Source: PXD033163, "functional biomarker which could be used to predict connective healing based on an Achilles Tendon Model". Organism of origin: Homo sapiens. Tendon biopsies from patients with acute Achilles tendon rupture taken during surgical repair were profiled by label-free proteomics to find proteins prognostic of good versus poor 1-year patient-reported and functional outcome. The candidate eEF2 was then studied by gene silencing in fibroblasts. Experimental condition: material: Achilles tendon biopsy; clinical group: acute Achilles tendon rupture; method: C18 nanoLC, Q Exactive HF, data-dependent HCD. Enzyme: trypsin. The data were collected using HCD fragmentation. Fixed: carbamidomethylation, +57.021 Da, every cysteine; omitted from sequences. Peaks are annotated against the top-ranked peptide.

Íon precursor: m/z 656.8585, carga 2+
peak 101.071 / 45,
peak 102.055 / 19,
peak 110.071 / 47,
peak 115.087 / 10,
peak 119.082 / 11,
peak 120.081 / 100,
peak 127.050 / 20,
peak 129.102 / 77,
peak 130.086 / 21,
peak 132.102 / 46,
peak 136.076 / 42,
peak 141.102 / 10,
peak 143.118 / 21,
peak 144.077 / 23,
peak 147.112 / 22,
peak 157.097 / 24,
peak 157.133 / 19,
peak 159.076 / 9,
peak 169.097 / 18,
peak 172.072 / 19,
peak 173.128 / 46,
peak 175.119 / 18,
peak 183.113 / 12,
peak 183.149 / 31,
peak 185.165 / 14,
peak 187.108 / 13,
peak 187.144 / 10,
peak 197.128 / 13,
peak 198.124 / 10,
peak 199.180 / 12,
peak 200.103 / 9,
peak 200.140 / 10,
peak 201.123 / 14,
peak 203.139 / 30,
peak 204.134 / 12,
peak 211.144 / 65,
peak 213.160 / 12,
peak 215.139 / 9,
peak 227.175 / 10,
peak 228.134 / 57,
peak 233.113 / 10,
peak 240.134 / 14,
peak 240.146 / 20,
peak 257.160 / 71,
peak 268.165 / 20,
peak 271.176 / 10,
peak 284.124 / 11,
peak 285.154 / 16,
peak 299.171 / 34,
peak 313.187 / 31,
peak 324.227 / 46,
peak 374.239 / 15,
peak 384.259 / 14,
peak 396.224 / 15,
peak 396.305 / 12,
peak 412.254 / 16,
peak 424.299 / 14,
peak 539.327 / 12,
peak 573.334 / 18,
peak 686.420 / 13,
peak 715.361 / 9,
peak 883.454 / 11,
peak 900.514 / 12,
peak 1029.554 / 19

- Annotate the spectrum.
  132.102 -> y1 +I; 203.139 -> y2 +A; 157.097 -> b2 +GV; 228.134 -> b3 +A; 299.171 -> b4 +A; 412.254 -> b5 +L; 715.361 -> b8 +TSD; 883.454 -> b10 +PA; 313.187 -> y3-H2O; 129.102 -> a2; 200.140 -> a3; 271.176 -> a4; 384.259 -> a5; 268.165 -> internal PAV; 284.124 -> internal DPA; 396.224 -> internal PAVQ; 101.071 -> Q immonium

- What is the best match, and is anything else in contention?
  GVAALTSDPAVQAI (99%)

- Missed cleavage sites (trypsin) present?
  No site was missed.

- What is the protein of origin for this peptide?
  Talin-1 (TLN1, Q9Y490), residues 1137 to 1150.

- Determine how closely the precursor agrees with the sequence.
  The computed m/z is 656.8590; the error is therefore -0.7 ppm.

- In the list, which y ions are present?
  y1 and y2.